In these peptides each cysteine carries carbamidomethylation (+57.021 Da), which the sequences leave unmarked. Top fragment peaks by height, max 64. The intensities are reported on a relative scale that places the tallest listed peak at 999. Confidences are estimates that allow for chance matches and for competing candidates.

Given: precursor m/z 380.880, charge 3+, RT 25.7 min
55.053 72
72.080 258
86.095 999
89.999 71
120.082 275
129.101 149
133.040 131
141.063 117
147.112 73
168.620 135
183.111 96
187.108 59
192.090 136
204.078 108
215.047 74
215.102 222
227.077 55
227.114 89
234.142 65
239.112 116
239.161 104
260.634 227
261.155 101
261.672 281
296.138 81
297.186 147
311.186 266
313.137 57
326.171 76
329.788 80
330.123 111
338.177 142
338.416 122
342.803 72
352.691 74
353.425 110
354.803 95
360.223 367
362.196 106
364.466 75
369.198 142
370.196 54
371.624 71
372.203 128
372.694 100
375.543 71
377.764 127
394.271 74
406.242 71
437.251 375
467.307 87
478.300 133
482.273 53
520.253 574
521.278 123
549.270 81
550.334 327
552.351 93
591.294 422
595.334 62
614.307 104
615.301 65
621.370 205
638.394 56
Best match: THVVLACVNK
Match confidence: high
Other candidates: none found
Chemical formula: C49H85N15O14S
Theoretical neutral mass: 1139.6121 Da
Share of listed intensity explained: 49%
Bonds covered: 8 of 9
Measured neutral mass: 1139.618 Da
Residues the ladder does not order: T1-H2
Annotated peaks: y1 (147.112), y2 (261.155), y3 (360.223), y4 (520.253), y4++ (260.634), y5 (591.294), y6++ (352.691), b2 (239.112), b3 (338.177), b4 (437.251), b5 (550.334), b6 (621.370), b6++ (311.186), y1-H2O (129.101), immonium V (72.080), immonium L/I (86.095)

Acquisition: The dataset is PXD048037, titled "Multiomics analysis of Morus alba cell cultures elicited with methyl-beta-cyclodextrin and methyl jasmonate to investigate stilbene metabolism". The sample was prepared from Morus alba. Experimental condition: material: suspension culture cells; extract: total protein, phenol extraction, tryptic digest; time: 24 h. Digestion enzyme: trypsin. Acquired on 6550 iFunnel Q-TOF LC/MS with CID.